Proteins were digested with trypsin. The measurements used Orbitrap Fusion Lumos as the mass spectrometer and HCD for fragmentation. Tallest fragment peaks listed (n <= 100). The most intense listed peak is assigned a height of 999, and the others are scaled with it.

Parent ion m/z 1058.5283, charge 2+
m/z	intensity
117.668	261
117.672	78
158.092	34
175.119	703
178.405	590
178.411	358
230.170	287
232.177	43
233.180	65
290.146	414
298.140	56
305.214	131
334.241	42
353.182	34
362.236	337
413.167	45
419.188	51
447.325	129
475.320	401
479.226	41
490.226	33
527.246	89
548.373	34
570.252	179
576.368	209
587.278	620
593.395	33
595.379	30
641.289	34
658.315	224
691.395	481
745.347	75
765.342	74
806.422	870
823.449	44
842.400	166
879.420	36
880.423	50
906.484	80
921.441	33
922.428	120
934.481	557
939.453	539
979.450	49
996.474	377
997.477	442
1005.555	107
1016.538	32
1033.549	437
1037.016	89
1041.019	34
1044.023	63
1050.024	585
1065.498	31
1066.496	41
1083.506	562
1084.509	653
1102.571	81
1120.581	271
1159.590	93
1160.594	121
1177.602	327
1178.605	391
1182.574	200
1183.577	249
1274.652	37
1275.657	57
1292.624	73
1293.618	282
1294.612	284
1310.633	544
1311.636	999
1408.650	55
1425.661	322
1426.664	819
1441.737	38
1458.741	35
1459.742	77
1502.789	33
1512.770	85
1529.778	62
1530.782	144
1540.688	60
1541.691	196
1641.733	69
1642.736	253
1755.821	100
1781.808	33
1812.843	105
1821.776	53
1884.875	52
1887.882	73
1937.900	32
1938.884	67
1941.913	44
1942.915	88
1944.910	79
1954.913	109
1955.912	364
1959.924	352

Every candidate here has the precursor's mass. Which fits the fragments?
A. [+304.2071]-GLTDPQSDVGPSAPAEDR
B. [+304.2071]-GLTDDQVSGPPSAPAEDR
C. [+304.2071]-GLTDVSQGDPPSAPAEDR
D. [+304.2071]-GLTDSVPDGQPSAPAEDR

The answer is B, [+304.2071]-GLTDDQVSGPPSAPAEDR.

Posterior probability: 99%
Ions assigned:
mz,ion
175.119,y1 +R
290.146,y2 +D
419.188,y3 +E
490.226,y4 +A
587.278,y5 +P
658.315,y6 +A
745.347,y7 +S
842.400,y8 +P
939.453,y9 +P
996.474,y10 +G
1083.506,y11 +S
1182.574,y12 +V
1310.633,y13 +Q
1425.661,y14 +D
1540.688,y15 +D
1641.733,y16 +T
362.236,b1 +[+304.2071]-G
475.320,b2 +L
576.368,b3 +T
691.395,b4 +D
806.422,b5 +D
934.481,b6 +Q
1033.549,b7 +V
1120.581,b8 +S
1177.602,b9 +G
1274.652,b10 +P
1458.741,b12 +PS
1529.778,b13 +A
158.092,y1-NH3
570.252,y5-NH3
641.289,y6-NH3
921.441,y9-H2O
922.428,y9-NH3
979.450,y10-NH3
1065.498,y11-H2O
1292.624,y13-H2O
1293.618,y13-NH3
1102.571,b8-H2O
1159.590,b9-H2O
334.241,a1
447.325,a2
548.373,a3
906.484,a6
1005.555,a7
1050.024,parent-NH3 2+
298.140,internal-PAE
353.182,internal-PPSA
413.167,internal-PAED
305.214,tag ion
997.477,y10 isotope
1084.509,y11 isotope
1160.594,b9-H2O isotope
1178.605,b9 isotope
1183.577,y12 isotope
1275.657,b10 isotope
1294.612,y13-NH3 isotope